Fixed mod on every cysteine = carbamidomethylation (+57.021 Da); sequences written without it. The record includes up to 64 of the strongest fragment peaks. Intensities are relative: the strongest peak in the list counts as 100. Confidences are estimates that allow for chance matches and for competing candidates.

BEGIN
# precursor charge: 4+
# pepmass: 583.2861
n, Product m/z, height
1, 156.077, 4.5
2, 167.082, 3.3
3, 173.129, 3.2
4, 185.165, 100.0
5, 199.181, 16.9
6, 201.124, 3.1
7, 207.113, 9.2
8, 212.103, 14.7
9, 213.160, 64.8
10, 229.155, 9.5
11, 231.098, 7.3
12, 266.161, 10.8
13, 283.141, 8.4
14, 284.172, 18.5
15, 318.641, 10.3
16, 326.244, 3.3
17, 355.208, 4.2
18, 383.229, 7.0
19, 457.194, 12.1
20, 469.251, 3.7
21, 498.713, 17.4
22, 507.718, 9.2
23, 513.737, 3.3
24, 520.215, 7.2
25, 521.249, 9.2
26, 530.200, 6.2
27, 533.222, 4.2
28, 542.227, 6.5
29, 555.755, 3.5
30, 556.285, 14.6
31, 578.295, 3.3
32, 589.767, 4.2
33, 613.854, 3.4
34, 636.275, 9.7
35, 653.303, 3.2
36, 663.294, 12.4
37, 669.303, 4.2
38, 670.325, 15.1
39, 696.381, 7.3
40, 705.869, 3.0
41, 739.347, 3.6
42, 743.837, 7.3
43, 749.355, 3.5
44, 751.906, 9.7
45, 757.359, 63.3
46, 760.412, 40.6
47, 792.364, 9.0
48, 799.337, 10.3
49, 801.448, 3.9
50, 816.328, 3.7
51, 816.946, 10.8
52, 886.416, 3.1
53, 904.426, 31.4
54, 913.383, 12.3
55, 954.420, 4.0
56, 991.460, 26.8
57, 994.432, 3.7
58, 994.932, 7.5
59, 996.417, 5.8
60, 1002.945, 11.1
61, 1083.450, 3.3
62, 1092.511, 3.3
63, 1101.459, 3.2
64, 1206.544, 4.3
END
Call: IVLPNATHDYNTSFSNSNAHK [99%]
Molecular formula: C101H152N30O34
Calculated mass: 2329.1087 Da
Precursor error: +2.8 ppm
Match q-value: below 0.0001
Source protein: Semaphorin-6D (Sema6d, Q76KF0)
Position in protein: 828-848
Protein's organism: Mus musculus
Precursor neutral mass: 2329.115 Da
Residues the ladder does not order: I1-V2, N5-Y10, H20-K21
Peak annotations: a2+ at 185.165; internal PN at 212.103; b2+ at 213.160; y2-H2O+ at 266.161; internal PNA at 283.141; y2+ at 284.172; b3+ at 326.244; y3+ at 355.208; y4+ at 469.251; internal PNATH at 521.249; internal HDYN at 530.200; y5+ at 556.285; internal PNATHD at 636.275; y6-NH3+ at 653.303; y6+ at 670.325; y7-H2O+ at 739.347; y7+ at 757.359; y8-H2O+ at 886.416; y8+ at 904.426; y17++ at 954.420; y9+ at 991.460; y18-NH3++ at 994.432; y18-NH3++ isotope at 994.932; y18++ at 1002.945; y10+ at 1092.511; y11+ at 1206.544

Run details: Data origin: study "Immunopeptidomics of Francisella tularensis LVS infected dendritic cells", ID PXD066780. The study identifies MHC class II peptides from Francisella tularensis presented by mouse bone marrow-derived dendritic cells infected with the LVS strain or its dsbA deletion mutant, with lipopolysaccharide-stimulated uninfected cells as controls. It also compares the proteomes of in vitro cultured LVS and LVS dsbA mutant bacteria by label-free quantitation. Prep note: protease digestion skipped. Which instrument? Q Exactive.